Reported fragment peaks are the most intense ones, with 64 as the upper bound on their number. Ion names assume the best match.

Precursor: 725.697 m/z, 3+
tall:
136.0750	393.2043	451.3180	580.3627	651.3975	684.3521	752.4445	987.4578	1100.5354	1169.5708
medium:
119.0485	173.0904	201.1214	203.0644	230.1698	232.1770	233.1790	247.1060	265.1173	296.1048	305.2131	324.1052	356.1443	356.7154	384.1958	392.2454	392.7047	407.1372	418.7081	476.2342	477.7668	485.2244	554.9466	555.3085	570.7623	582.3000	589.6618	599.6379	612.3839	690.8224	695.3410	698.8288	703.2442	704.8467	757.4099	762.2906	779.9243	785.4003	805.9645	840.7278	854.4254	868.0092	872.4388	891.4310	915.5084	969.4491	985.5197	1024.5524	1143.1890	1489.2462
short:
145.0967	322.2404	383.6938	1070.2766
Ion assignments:
451.32 → y(1)
580.36 → y(2)
651.40 → y(3)
752.44 → y(4)
915.51 → y(5)
392.25 → b(1)
555.31 → b(2)
684.35 → b(3)
785.40 → b(4)
872.44 → b(5)
987.46 → b(6)
1100.54 → b(7)
854.43 → b(5)-H2O
969.45 → b(6)-H2O
145.10 → int(TA-CO)
173.09 → int(TA)
203.06 → int(SD)
247.11 → int(YT-H2O)
265.12 → int(YT)
136.08 → imm. Y
305.21 → tag ion
Putative IDs:
#1 [TMTpro]-SYETSDLC[Carbamidomethyl]YTAEK[TMTpro] (0.99)
Mods: a TMTpro tag on the N-terminus, carbamidomethylation on C8 and a TMTpro tag on K13
Intensity explained: 55%
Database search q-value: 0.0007
Organism: Homo sapiens
Precursor neutral mass: 2174.069 Da
Stretches of unproven order: none

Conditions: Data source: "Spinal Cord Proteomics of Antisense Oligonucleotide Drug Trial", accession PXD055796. The biological material was derived from Homo sapiens. Proteins were subjected to digestion with trypsin. Acquisition details: instrument Orbitrap Astral, fragmentation HCD.